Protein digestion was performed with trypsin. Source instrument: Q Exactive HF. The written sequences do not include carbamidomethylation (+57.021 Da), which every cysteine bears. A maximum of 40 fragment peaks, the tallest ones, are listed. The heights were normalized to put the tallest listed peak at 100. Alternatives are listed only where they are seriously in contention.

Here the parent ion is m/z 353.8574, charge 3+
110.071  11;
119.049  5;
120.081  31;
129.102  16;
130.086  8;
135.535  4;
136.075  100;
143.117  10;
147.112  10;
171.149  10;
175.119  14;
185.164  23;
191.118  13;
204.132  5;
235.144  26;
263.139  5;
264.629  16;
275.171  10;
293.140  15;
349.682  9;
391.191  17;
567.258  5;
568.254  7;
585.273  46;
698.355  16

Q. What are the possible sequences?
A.
#1 YVVIGHSER, probability 99%

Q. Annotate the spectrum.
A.
175.119: y1 +R
391.191: y3 +SE
264.629: y4++ +H
585.273: y5 +G
293.140: y5++
698.355: y6 +I
349.682: y6++
263.139: b2 +YV
567.258: y5-H2O
568.254: y5-NH3
235.144: a2
110.071: Imm-H
136.075: Imm-Y

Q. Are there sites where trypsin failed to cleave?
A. No missed sites.

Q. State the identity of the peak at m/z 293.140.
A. Ion y5++ is the peak at m/z 293.140: the last 5 residues (GHSER), charge 2+.

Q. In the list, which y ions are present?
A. y1, y3, y4, y5 and y6.